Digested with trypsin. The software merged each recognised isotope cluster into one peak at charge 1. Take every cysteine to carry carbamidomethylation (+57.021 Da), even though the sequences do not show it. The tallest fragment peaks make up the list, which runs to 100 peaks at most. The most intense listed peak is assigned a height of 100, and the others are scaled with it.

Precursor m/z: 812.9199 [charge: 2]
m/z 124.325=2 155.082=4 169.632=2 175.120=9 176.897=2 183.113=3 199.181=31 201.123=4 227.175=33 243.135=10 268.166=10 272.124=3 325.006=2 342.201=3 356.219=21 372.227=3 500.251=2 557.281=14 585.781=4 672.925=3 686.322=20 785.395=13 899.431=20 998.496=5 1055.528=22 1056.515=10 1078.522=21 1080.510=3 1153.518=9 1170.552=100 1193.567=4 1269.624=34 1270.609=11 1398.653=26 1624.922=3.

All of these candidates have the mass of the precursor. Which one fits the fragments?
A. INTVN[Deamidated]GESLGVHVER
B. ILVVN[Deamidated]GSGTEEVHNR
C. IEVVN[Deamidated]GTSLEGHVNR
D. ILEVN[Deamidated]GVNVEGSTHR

ILEVN[Deamidated]GVNVEGSTHR, listed as D. b and y ion matches: 1 for A, 3 for B, 3 for C and 14 for D.

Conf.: 0.95
Assignments:
* 175.120 = y1
* 500.251 = y4
* 557.281 = y5
* 686.322 = y6
* 785.395 = y7
* 899.431 = y8
* 998.496 = y9
* 1055.528 = y10
* 1170.552 = y11
* 585.781 = y11++
* 1269.624 = y12
* 1398.653 = y13
* 227.175 = b2
* 356.219 = b3
* 1153.518 = y11-NH3
* 199.181 = a2
* 243.135 = LE internal
* 272.124 = VN[Deamidated]G internal
* 342.201 = LEV internal